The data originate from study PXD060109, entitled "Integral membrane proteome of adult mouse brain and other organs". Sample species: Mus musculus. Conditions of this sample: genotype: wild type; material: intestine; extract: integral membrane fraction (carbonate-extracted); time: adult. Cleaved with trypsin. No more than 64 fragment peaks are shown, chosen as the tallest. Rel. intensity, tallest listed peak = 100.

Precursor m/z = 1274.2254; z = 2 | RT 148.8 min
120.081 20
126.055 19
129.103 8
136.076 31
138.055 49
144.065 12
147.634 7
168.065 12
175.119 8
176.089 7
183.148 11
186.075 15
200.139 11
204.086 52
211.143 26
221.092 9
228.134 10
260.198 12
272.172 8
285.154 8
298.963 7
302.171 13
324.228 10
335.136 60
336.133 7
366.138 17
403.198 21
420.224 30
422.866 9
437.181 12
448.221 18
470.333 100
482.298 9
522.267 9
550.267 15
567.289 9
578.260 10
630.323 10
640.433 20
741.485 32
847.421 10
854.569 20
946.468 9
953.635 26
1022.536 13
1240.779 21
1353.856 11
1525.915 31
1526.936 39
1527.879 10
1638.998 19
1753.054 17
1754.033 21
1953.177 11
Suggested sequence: YGNIFSLNLGDITSVVITGLPLIK (secure)
Calculated mass: 2546.4360 Da
Precursor mass error: +0.1 ppm
Share of listed intensity explained: 60%
Cleavages seen: 15 of 23
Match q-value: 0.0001
Protein's organism: Mus musculus
Order not shown by the fragments: Y1-G2, S6-L7, G10-D11, T13-V15, G19-L20, P21-L22, I23-K24
Explained peaks:
mz,ion
470.333,y4+
335.136,b3+
741.485,y7+
1525.915,y15+
136.076,imm Y
420.224,a4+
211.143,internal LP
953.635,y9+
1240.779,y12+
640.433,y6+
120.081,imm F
854.569,y8+
1638.998,y16+
448.221,b4+
1753.054,y17+
1022.536,b9+
302.171,internal ITS
260.198,y2+
200.139,internal NI-CO
1353.856,y13+
1953.177,y19+
183.148,internal LP-CO
324.228,internal LPL
578.260,b5-NH3+
228.134,internal NI
221.092,b2+
129.103,y1-H2O+
285.154,internal GNI